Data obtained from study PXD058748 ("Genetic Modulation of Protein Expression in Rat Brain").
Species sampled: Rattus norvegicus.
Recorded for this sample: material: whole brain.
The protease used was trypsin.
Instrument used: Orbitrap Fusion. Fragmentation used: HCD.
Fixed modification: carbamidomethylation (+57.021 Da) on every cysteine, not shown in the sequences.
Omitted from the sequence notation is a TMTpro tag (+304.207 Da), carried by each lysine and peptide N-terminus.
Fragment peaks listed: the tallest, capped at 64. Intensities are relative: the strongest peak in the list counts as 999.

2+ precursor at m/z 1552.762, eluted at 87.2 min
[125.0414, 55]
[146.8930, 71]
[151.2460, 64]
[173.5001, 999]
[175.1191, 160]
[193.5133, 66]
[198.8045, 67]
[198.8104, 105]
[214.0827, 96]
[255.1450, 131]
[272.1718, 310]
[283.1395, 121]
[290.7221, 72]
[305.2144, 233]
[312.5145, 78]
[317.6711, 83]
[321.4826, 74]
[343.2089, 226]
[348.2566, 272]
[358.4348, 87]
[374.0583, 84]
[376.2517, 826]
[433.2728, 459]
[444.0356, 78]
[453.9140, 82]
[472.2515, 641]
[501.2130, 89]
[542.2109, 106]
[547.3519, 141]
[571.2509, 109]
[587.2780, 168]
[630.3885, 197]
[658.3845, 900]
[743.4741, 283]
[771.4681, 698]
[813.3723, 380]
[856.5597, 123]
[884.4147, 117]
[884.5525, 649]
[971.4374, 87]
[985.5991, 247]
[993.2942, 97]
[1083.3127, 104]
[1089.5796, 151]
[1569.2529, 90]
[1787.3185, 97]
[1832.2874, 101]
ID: AGPQLLTPGQMGDSLESFSAPEDEAPR (0.99)
Modifications: only the fixed ones
Molecular formula: C127[13C]7H211N33[15N]2O47S
Intensity explained: 70%
Bond coverage: 14 of 26
Source protein: Phosphatase and actin regulator 2 (Phactr2, P62025)
Residues whose order the peaks leave open: P3-Q4, P8-F18, P21-E22
Explained peaks:
175.1191 → y1
272.1718 → y2
343.2089 → y3
472.2515 → y4
587.2780 → y5
813.3723 → y7
884.4147 → y8
971.4374 → y9
376.2517 → b1
433.2728 → b2
658.3845 → b4
771.4681 → b5
884.5525 → b6
985.5991 → b7
255.1450 → y2-NH3
348.2566 → a1
630.3885 → a4
743.4741 → a5
856.5597 → a6
283.1395 → internal GPQ
542.2109 → internal PEDEA
305.2144 → cleaved tag